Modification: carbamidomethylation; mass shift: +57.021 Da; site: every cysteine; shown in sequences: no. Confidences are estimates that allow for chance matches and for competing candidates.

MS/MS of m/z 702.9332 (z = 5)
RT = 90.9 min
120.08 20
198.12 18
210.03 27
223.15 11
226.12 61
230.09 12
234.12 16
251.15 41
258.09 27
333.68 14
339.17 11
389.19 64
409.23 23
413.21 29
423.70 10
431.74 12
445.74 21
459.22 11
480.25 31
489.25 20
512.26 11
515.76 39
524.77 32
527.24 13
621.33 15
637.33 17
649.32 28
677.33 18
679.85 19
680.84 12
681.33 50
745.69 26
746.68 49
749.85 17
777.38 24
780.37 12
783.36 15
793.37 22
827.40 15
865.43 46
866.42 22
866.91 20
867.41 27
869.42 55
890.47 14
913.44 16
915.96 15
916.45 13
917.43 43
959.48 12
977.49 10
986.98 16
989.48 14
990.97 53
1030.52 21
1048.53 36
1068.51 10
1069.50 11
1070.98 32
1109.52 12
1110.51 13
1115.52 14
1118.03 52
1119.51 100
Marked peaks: 413.21 y3 +NNR[+10.0083]; 869.42 y7; 681.33 y11^2; 749.85 y12^2 +H; 793.37 y13^2 +S; 866.91 y14^2 +F; 917.43 y15^2 +T; 990.97 y16^2 +F; 1070.98 y17^2 +C; 1119.51 y18^2 +P; 746.68 y18^3; 251.15 b2 +LH; 512.26 b4 +NF; 649.32 b5 +H; 777.38 b6 +Q; 389.19 b6^2; 890.47 b7 +L; 445.74 b7^2; 977.49 b8 +S; 489.25 b8^2; 1048.53 b9 +A; 524.77 b9^2; 637.33 b11^2 +PQ; 1109.52 b28^3; 1110.51 y18-18^2; 959.48 b8-18; 480.25 b8-18^2; 1030.52 b9-18; 515.76 b9-18^2; 677.33 b12-17^2; 1115.52 b19-17^2; 223.15 a2; 621.33 a5; 198.12 int(PQ-28); 226.12 int(PQ); 230.09 int(PC-28); 258.09 int(PC); 527.24 int(NFHQ); 120.08 Imm-F; 867.41 y14^2+i
Assignment: LHNFHQLSAPQPCFTFSHPNR[+10.0083]DPMIDNNR[+10.0083]
Estimated confidence: 99%
Elemental formula: C140[13C]12H224N40[15N]8O44S2
Calculated mass: 3509.6373 Da
Precursor error: -2.2 ppm
Intensity explained: 72%
Bond coverage: 18 of 28
Organism: Homo sapiens
Neutral mass: 3509.630 Da

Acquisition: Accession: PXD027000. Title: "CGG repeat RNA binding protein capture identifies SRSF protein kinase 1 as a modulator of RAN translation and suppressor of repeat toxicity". This one is from Homo sapiens. The study captures proteins bound to CGG repeat RNA inside cells to find regulators of repeat-associated non-AUG (RAN) translation in FXTAS. HEK293T cells were SILAC-labelled, with light cells expressing a PP7-tagged AUG-nLuc control RNA, medium cells a CGG100 repeat RNA and heavy cells a GGGGCC70 repeat RNA. Tagged RNAs were pulled down via FLAG-tagged PP7 coat protein under basal conditions or after thapsigargin-induced stress, in two independent experiments. Sample details: strain: HEK293T; material: cells; extract: FLAG pull-down of PP7-tagged RNA. The proteins underwent trypsin digestion. These are HCD spectra acquired on Orbitrap Fusion.